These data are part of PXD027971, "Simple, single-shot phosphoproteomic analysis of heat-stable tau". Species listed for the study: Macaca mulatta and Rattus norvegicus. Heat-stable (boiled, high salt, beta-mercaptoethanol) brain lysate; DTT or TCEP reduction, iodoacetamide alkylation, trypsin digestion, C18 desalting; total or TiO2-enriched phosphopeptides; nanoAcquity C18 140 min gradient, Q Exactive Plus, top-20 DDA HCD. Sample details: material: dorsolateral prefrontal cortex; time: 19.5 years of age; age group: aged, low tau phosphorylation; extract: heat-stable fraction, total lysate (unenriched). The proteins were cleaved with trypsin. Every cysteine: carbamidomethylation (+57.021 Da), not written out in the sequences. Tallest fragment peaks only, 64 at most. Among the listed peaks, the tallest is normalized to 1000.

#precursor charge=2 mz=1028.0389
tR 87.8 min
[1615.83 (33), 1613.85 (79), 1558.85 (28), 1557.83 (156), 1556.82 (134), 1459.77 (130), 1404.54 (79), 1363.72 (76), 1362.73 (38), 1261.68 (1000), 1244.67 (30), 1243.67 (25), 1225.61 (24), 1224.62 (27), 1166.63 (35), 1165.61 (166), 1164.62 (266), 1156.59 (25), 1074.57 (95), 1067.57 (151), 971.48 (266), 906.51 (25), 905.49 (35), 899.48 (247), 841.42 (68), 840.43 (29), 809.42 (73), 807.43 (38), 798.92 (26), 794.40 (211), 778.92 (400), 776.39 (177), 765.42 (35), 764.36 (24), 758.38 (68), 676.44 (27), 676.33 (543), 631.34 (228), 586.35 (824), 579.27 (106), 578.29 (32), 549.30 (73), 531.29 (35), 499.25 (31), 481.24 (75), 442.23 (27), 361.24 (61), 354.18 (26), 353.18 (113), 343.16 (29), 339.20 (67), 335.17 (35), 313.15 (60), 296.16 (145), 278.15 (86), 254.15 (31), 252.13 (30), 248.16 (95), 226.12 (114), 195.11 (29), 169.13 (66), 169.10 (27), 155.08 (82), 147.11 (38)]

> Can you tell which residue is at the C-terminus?
That is lysine (K).

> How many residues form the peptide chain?
It contains 21 residues.

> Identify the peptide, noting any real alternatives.
GTSPVGPPTPPPAPTDPQLTK
Estimated confidence: near certain, 99%

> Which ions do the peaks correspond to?
mz,ion
147.11,y1
155.08,internal GP
169.10,internal PA
195.11,internal PP
226.12,internal PQ
248.16,y2
252.13,internal GPP
254.15,internal PVG
278.15,internal PPT-H2O
296.16,internal PPT
339.20,internal PQL
343.16,b4
353.18,internal GPPT
361.24,y3
442.23,b5
481.24,b6-H2O
499.25,b6
549.30,internal PVGPPT
578.29,b7-H2O
579.27,internal PPAPTD
586.35,y5
631.34,y12++
776.39,b9-H2O
778.92,y15++
794.40,b9
798.92,y16-NH3++
807.43,y16++
899.48,y8
905.49,y18++
1067.57,y10
1156.59,b13
1164.62,y11
1243.67,y12-H2O
1244.67,y12-H2O iso1
1261.68,y12
1362.73,y13
1459.77,y14
1556.82,y15
1557.83,y15 iso1
1613.85,y16